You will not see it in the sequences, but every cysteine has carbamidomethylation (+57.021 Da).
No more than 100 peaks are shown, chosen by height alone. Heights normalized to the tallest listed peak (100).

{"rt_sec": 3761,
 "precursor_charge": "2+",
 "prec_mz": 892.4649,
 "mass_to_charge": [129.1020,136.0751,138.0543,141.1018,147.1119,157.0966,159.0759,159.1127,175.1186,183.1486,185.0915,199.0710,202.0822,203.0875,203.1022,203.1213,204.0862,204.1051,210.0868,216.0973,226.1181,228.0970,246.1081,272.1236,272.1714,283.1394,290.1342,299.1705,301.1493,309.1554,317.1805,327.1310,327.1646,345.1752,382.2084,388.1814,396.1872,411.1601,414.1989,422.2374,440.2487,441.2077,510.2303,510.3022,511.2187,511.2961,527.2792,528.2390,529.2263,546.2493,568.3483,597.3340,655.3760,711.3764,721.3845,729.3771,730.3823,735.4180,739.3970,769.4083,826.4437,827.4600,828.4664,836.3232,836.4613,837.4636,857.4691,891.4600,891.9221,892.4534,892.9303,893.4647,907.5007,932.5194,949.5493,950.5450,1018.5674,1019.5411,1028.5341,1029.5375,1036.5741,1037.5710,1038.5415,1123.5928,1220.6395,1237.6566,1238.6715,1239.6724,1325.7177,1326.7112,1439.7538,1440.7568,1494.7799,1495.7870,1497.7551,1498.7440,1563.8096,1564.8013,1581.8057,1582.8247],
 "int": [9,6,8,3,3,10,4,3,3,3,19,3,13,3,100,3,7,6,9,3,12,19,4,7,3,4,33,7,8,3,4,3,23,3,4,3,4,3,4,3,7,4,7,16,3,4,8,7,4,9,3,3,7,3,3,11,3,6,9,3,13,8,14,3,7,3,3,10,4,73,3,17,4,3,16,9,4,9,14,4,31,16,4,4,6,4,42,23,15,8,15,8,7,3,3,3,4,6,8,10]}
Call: ASSVNSPLGNKPQTLSPS [almost certain]
PTMs: none
Mass error: +2.3 ppm
Share of listed intensity explained: 53%
Bond coverage: 10 of 17
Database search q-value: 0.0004
Protein: Zinc finger C2HC domain-containing protein 1A (Zc2hc1a, Q8BJH1)
Residues: 207-224
Measured neutral mass: 1782.915 Da
Peptide ends: one end was not made by the enzyme
Residues the ladder does not order: A1-S2, P7-L8, G9-N10, P12-L15, P17-S18
Fragment annotation:
203.1022 → y2
1238.6715 → y12
290.1342 → y3
1239.6724 → y12 isotope
327.1646 → b4-H2O
185.0915 → y2-H2O
228.0970 → b3-H2O
510.3022 → int(PLGNK)
1439.7538 → y14
1325.7177 → y13
1028.5341 → y10
202.0822 → int(NS)
226.1181 → int(PQ)
729.3771 → y7
546.2493 → b6
1581.8057 → b16
527.2792 → int(PQTLS)
301.1493 → int(SVN)
1440.7568 → y14 isotope
1326.7112 → y13 isotope
272.1236 → y3-H2O
528.2390 → b6-H2O
440.2487 → int(PQTL)
1494.7799 → b15
1564.8013 → b16-NH3
204.1051 → y2 isotope
1563.8096 → b16-H2O
317.1805 → a4
441.2077 → b5-H2O
283.1394 → int(SVN-H2O)
1123.5928 → y11-H2O
529.2263 → b6-NH3
382.2084 → int(PLGN)
246.1081 → b3
1029.5375 → y10 isotope
159.0759 → b2
1495.7870 → b15 isotope
857.4691 → y8
730.3823 → y7 isotope
203.0875 → int(NS) isotope
345.1752 → b4
388.1814 → int(SSVN)

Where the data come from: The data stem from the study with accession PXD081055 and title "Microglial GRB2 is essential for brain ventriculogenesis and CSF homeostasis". The material is from Mus musculus. Experimental condition: material: whole brain; genotype: wild type (Grb2 fl/fl control). Proteolysis: trypsin. Instrument: Q Exactive Plus (fragmentation by HCD).